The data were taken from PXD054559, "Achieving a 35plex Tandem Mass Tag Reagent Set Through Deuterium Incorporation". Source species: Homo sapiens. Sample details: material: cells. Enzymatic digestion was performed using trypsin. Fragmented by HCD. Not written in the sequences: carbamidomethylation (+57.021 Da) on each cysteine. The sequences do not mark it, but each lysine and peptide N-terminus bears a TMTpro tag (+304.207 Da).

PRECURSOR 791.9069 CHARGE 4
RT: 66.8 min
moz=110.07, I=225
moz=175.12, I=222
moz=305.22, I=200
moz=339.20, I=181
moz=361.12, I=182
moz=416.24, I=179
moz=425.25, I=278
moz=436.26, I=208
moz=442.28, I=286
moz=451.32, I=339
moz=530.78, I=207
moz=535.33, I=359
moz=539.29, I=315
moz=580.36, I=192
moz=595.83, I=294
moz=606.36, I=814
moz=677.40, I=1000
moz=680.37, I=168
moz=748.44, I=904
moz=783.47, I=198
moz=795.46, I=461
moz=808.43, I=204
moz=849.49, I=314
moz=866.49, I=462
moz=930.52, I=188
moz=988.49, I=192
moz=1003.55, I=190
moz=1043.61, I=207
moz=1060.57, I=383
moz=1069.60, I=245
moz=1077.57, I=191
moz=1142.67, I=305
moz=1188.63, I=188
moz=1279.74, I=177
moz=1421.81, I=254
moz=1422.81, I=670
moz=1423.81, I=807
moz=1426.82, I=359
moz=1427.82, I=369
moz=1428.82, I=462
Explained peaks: Imm-H = 110.07, cleaved tag = 305.22, internal CEA = 361.12, b1+ = 436.26, y1+ = 451.32, b2+ = 535.33, y2+ = 580.36, b3+ = 606.36, b4+ = 677.40, b5+ = 748.44, y4+ = 795.46, b6+ = 849.49, y5+ = 866.49, y6+ = 1003.55, y7+ = 1060.57, b8+ = 1077.57, y8+ = 1188.63
Peptide: MVAAATNNLCEAANAAVQGHASQEK [very strong]
Matched intensity: 49%
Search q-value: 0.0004
Source protein: Talin-1 (TLN1, Q9Y490)
Location: 2399-2423
Neutral mass: 3163.598 Da
Order not shown by the fragments: L9-V17, S22-Q23